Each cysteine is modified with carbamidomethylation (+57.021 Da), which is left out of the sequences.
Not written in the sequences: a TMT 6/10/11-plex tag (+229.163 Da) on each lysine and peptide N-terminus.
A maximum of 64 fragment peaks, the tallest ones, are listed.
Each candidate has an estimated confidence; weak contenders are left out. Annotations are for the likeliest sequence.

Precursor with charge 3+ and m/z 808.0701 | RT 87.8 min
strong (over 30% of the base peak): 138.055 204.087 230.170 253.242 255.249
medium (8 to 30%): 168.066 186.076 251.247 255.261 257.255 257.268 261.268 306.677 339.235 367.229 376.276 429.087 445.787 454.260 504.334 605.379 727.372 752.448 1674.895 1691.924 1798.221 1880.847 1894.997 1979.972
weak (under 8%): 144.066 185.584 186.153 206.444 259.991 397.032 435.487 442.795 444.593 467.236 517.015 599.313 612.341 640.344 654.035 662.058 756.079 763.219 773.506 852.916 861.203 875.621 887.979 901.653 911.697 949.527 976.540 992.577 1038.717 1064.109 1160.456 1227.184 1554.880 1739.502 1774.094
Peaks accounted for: {"376.276": "y1", "504.334": "y2", "605.379": "y3", "752.448": "y4", "367.229": "b1", "454.260": "b2", "640.344": "b3", "727.372": "b4", "339.235": "a1", "612.341": "a3", "138.055": "HexNAc fragment oxonium", "144.066": "HexNAc fragment oxonium", "168.066": "HexNAc-2H2O oxonium", "186.076": "HexNAc-H2O oxonium", "204.087": "HexNAc oxonium", "1691.924": "Y0", "1894.997": "Y1", "230.170": "tag ion"}
Plausible peptides:
#1 HSWSVN(+730.26)FTQK (prob. 90%)
PTMs: an N-glycan of composition HexNAc2Hex2 on N6; Chemical formula: C100[13C]8H166N20[15N]2O40; Monoisotopic mass: 2421.1841 Da; Error: +1.8 ppm; Share of listed intensity explained: 49%; Bonds covered: 8 of 9; Protein: Lysosomal-associated membrane protein 2 (A0A3Q2CFV5); Position in protein: 87-96; Taxon: Cyprinodon variegatus; Observed mass: 2421.188 Da; Order not fixed by the main ion series: V5-N6

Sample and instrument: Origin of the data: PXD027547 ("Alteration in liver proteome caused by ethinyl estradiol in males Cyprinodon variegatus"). Sample: Cyprinodon variegatus. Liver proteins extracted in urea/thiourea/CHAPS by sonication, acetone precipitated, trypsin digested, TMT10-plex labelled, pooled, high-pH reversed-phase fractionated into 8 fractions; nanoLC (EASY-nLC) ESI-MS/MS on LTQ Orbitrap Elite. The sample: run type: fraction series; material: liver; sex: male; TMT mix: 5 ethinyl estradiol 100 ng/L pools and 5 solvent control (DMSO) pools; time: 7 days exposure. Digest: trypsin. Run on LTQ Orbitrap Elite.